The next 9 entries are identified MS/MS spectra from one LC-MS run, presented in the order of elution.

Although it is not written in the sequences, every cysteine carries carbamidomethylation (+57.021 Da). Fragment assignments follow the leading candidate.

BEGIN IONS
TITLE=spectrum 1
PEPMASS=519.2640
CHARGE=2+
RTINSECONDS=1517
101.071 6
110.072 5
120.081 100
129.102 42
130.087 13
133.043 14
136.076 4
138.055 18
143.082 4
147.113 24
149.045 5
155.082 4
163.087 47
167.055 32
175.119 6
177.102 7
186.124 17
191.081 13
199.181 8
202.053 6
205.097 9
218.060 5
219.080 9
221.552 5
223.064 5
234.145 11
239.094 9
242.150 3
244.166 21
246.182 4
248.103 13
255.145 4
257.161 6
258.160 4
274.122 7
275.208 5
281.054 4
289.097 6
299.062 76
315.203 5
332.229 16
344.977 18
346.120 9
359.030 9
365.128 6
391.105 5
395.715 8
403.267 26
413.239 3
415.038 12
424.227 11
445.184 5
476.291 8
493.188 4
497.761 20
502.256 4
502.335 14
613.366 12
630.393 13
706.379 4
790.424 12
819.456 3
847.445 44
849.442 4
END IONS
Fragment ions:
ion	m/z
y1 +K	147.113
y2 +K	275.208
y3 +G	332.229
y4 +A	403.267
y5 +V	502.335
y6 +Q	630.393
y7 +C	790.424
y7^2	395.715
y8 +G	847.445
y8^2	424.227
b1 +(carb)-F	191.081
b2 +G	248.103
y1-H2O	129.102
y1-NH3	130.087
y3-NH3	315.203
y6-NH3	613.366
a1	163.087
int. GK	186.124
int. GC	218.060
int. AGK	257.161
int. CQ	289.097
int. GCQ	346.120
int. GCQV	445.184
imm(Q)	101.071
imm(F)	120.081
imm(C(cam))	133.043
Candidate peptides: {"(carb)-FGCQVAGKK": "very strong, 99%"}
Modifications: carbamylation on the N-terminus; Chemical formula: C44H72N14O13S; Matched intensity: 56%; Cleavages seen: 8 of 8; Measured neutral mass: 1036.513 Da

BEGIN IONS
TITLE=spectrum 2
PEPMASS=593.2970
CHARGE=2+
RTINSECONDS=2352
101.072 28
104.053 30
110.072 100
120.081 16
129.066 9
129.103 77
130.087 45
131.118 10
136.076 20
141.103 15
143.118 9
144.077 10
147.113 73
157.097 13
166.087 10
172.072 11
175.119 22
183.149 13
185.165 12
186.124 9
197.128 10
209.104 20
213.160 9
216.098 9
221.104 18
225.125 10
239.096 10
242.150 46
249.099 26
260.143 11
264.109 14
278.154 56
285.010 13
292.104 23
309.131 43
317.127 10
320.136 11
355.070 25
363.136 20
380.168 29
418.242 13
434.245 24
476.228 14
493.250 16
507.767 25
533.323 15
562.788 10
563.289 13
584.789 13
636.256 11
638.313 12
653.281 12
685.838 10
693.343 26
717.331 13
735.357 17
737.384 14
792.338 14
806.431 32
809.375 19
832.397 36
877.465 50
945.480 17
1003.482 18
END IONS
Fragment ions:
ion	m/z
y1 +K	147.113
y2 +M	278.154
y4 +GV	434.245
y6 +CV	693.343
y7 +L	806.431
y8 +A	877.465
y9^2 +H	507.767
b1 +(carb)-Q	172.072
b2 +H	309.131
b3 +A	380.168
b4 +L	493.250
b5 +C	653.281
b7 +VG	809.375
y1-H2O	129.103
y1-NH3	130.087
y2-H2O	260.143
b2-NH3	292.104
b4-NH3	476.228
b5-NH3	636.256
a1	144.077
precursor-NH3^2	584.789
int. VG	157.097
int. HA	209.104
int. CVG	317.127
imm(Q)	101.072
imm(M)	104.053
imm(H)	110.072
Candidate peptides: {"(carb)-QHALCVGVMK": "very strong, 99%"}
Modifications: carbamylation on the N-terminus; Chemical formula: C49H84N16O14S2; Matched intensity: 59%; Cleavages seen: 9 of 9; Measured neutral mass: 1184.579 Da

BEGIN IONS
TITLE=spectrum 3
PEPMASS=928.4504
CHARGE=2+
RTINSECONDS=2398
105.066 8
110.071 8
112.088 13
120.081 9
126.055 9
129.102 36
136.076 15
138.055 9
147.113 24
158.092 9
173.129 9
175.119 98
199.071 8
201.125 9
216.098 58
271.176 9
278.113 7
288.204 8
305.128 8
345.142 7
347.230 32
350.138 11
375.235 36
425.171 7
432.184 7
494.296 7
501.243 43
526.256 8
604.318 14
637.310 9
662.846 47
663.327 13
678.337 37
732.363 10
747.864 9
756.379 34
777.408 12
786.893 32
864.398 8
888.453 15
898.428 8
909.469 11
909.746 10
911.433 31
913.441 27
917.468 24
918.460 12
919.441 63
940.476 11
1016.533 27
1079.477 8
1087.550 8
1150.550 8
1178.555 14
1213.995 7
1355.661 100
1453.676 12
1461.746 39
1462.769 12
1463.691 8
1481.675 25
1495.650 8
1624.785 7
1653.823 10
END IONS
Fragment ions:
ion	m/z
y1 +R	175.119
y2 +I	288.204
y3 +S	375.235
y6 +SSE	678.337
y7 +V	777.408
y8 +Y	940.476
y9 +F	1087.550
y12 +PGN	1355.661
y13^2 +R	756.379
b2 +SQ	216.098
b3 +E	345.142
b4 +R	501.243
b9	1079.477
b10 +V	1178.555
b13 +SSE	1481.675
y1-NH3	158.092
y2-NH3	271.176
y13-NH3^2	747.864
b2-NH3	199.071
b6-H2O	637.310
b8-H2O	898.428
a13	1453.676
precursor-H2O^2	919.441
int. SI-CO	173.129
int. SI	201.125
imm(R-NH3)	112.088
imm(F)	120.081
imm(Y)	136.076
Candidate peptides: {"SQERPGNFYVSSESIR": "very strong, 99%"}
Modifications: none; Chemical formula: C79H122N24O28; Matched intensity: 55%; Cleavages seen: 10 of 15; Measured neutral mass: 1854.886 Da

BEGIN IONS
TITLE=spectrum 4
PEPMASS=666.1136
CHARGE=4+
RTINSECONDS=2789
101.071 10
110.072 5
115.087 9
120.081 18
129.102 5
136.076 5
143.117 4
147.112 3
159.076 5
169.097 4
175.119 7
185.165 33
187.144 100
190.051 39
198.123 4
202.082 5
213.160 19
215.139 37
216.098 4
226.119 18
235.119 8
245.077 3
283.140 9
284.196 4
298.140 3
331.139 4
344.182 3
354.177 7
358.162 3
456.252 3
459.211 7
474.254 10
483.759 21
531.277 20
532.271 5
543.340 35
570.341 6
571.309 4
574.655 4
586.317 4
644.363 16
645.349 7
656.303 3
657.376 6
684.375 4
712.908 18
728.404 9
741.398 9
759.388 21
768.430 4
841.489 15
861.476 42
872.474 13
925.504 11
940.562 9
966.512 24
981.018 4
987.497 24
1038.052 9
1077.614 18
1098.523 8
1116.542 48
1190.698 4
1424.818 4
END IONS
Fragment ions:
ion	m/z
y1 +R	175.119
y5	570.341
y6 +S	657.376
y7 +A	728.404
y8 +L	841.489
y9 +V	940.562
y10 +H	1077.614
y11 +I	1190.698
y13 +PH	1424.818
y13^2	712.908
y16^2 +PAE	861.476
y16^3	574.655
y18^2 +GA	925.504
y20^2 +PQ	1038.052
b2 +LV	213.160
b3 +A	284.196
b6 +SSQ	586.317
y4-NH3	456.252
y14-H2O^2	768.430
y19-NH3^2	981.018
a2	185.165
int. GAP	226.119
int. PQG	283.140
int. PAE	298.140
int. QPQ	354.177
imm(Q)	101.071
imm(H)	110.072
Candidate peptides: {"LVASSQPQGAPAEPHIHVLASPNALR via the M+1 peak": "strong, 90%"}
Modifications: none; Chemical formula: C117H190N36O35; Matched intensity: 35%; Cleavages seen: 14 of 25; Measured neutral mass: 2660.425 Da (M+1 peak)

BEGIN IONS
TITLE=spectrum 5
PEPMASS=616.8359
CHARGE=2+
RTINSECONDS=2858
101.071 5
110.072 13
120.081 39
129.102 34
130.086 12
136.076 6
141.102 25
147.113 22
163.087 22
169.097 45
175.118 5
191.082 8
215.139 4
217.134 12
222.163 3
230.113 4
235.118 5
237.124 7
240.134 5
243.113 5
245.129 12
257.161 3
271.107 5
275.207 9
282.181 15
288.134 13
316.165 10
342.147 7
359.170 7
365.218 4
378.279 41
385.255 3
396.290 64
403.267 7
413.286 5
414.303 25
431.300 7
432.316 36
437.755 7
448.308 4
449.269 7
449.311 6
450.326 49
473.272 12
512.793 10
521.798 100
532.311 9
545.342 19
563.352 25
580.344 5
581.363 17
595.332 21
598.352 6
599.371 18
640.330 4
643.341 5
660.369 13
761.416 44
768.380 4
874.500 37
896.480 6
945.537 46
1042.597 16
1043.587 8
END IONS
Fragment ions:
ion	m/z
y1 +K	147.113
y2 +K	275.207
y3 +Q	403.267
y4 +E	532.311
y5 +Q	660.369
y6 +T	761.416
y7 +L	874.500
y7^2	437.755
y8 +A	945.537
y8^2	473.272
y9 +P	1042.597
y9^2	521.798
b1 +(carb)-F	191.082
b2 +P	288.134
b3 +A	359.170
y1-H2O	129.102
y1-NH3	130.086
y3-H2O	385.255
y5-NH3	643.341
y9-H2O^2	512.793
a1	163.087
int. PA-CO	141.102
int. PA	169.097
int. LT	215.139
int. TQ	230.113
int. QK	257.161
int. PAL	282.181
int. PALTQE	640.330
imm(Q)	101.071
imm(F)	120.081
Candidate peptides: {"(carb)-FPALTQEQKK": "very strong, 99%"}
Modifications: carbamylation on the N-terminus; Chemical formula: C55H89N15O17; Matched intensity: 55%; Cleavages seen: 9 of 9; Measured neutral mass: 1231.657 Da

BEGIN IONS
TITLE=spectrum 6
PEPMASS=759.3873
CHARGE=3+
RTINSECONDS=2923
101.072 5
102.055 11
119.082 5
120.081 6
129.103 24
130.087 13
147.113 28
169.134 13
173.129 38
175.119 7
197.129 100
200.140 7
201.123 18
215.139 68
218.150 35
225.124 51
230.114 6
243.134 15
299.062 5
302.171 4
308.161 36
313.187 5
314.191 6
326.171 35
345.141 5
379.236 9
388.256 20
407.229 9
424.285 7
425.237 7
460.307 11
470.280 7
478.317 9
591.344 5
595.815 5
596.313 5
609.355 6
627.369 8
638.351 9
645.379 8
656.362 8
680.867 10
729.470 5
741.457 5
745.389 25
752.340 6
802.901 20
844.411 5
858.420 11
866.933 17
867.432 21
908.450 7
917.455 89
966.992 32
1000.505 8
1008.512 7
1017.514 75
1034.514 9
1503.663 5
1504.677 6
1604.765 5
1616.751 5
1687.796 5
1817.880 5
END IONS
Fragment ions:
ion	m/z
y1 +K	147.113
y2 +A	218.150
y4 +GL	388.256
y10	1034.514
y11^2 +R	595.815
y13^2 +GI	680.867
y14^2 +E	745.389
y15^2 +D	802.901
y16^2 +Q	866.933
y17^2 +T	917.455
y18^2 +V	966.992
y19^2 +T	1017.514
b2 +(ac)-SI	243.134
y1-H2O	129.103
y1-NH3	130.087
y2-H2O	200.140
y2-NH3	201.123
y16-NH3^2	858.420
y17-H2O^2	908.450
y19-H2O^2	1008.512
b2-H2O	225.124
b3-H2O	326.171
b4-H2O	425.237
a1	102.055
a2	215.139
int. TQ	230.114
int. TVT	302.171
int. TQD	345.141
imm(Q)	101.072
y11^2 iso1	596.313
y16^2 iso1	867.432
Candidate peptides: {"(ac)-SITVTQDEGIRPSTTMEGLAK": "very strong, 99%"}
Modifications: acetylation on the N-terminus; Chemical formula: C95H162N26O36S; Matched intensity: 65%; Cleavages seen: 12 of 20; Measured neutral mass: 2275.140 Da

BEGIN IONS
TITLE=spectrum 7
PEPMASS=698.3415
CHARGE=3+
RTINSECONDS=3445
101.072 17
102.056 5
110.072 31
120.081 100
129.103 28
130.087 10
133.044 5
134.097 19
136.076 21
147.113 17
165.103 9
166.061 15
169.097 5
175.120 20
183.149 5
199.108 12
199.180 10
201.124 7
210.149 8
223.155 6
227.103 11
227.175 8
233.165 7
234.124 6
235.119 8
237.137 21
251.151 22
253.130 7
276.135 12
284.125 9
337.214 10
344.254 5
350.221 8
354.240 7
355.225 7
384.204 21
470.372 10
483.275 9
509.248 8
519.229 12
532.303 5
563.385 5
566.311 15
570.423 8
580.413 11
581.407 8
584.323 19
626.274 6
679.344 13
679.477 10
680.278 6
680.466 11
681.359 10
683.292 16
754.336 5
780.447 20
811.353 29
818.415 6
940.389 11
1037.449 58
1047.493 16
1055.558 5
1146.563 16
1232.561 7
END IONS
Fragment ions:
ion	m/z
y1 +R	175.120
y5	626.274
y6 +G	683.292
y7 +A	754.336
y8 +G	811.353
y9 +E	940.389
y10 +P	1037.449
y10^2	519.229
b2 +VH	237.137
b3 +F	384.204
b4 +V	483.275
b5 +T	584.323
b6 +P	681.359
b7 +V	780.447
b9 +FQ	1055.558
b5-H2O	566.311
int. TP	199.108
int. VT	201.124
int. PE	227.103
int. FQ	276.135
int. PEG	284.125
imm(Q)	101.072
imm(E)	102.056
imm(H)	110.072
imm(F)	120.081
imm(C(cam))	133.044
imm(Y)	136.076
Candidate peptides: {"VHFVTPVFQPEGAGACYGR via the M+1 peak": "strong, 90%"}
Modifications: only the fixed ones; Chemical formula: C95H138N26O26S; Matched intensity: 58%; Cleavages seen: 13 of 18; Measured neutral mass: 2092.003 Da (M+1 peak)

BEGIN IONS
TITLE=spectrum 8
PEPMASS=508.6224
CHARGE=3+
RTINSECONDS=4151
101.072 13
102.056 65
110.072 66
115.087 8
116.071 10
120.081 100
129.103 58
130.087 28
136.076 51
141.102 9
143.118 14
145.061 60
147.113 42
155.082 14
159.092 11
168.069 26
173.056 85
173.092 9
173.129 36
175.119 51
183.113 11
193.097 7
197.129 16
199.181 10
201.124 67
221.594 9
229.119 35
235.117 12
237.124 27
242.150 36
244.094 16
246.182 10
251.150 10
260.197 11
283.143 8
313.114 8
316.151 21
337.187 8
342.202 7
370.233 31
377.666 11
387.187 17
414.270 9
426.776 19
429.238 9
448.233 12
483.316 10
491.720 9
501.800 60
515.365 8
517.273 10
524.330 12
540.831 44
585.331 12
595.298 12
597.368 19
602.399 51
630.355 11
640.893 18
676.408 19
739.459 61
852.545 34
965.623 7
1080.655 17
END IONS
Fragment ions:
ion	m/z
y1 +R	175.119
y4 +IVK	515.365
y5 +S	602.399
y6 +H	739.459
y6^2	370.233
y7 +L	852.545
y7^2	426.776
y8 +I	965.623
y8^2	483.316
y9 +D	1080.655
y9^2	540.831
y10^2 +I	597.368
y11^2 +S	640.893
y12^2 +A	676.408
b1 +(carb)-E	173.056
b2 +A	244.094
b3-H2O	313.114
a1	145.061
int. SID	316.151
int. IDI	342.202
int. ASID	387.187
int. SIDI	429.238
imm(E)	102.056
imm(H)	110.072
Candidate peptides: {"(carb)-EASIDILHSIVKR": "very strong, 99%"}
Modifications: carbamylation on the N-terminus; Chemical formula: C66H114N20O21; Matched intensity: 46%; Cleavages seen: 10 of 12; Measured neutral mass: 1522.845 Da

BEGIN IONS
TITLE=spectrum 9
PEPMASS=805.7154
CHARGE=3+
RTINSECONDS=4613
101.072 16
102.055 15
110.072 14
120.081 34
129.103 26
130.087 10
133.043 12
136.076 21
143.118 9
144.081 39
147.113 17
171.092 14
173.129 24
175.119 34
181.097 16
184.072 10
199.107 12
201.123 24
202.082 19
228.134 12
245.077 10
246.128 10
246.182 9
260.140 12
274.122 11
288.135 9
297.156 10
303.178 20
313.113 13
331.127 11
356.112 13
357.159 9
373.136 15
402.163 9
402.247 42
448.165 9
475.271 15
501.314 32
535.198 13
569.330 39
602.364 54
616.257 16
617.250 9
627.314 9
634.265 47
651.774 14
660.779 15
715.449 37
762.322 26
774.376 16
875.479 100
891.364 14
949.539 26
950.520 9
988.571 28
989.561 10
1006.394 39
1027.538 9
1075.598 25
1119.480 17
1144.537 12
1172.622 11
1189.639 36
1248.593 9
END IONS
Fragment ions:
ion	m/z
y1 +R	175.119
y2 +Q	303.178
y3 +V	402.247
y4 +V	501.314
y5 +T	602.364
y6 +L	715.449
y7 +C	875.479
y8 +L	988.571
y9 +S	1075.598
y10 +N	1189.639
y10-NH3	1172.622
b2-CH4SO	184.072
int. QED	373.136
imm(Q)	101.072
imm(E)	102.055
imm(F)	120.081
imm(C(cam))	133.043
Candidate peptides: {"(carb)-M(ox)GFCSVQEDINSLCLTVVQR": "strong, 90%"}
Modifications: carbamylation on the N-terminus and oxidation on M1; Chemical formula: C99H163N29O35S3; Matched intensity: 41%; Cleavages seen: 10 of 19; Measured neutral mass: 2414.124 Da

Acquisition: Material from Homo sapiens was analysed. Recorded for this sample: material: liver tissue; method: LC-MS/MS, Q Exactive HF. The digest was prepared with trypsin. Tandem mass spectra were obtained by HCD.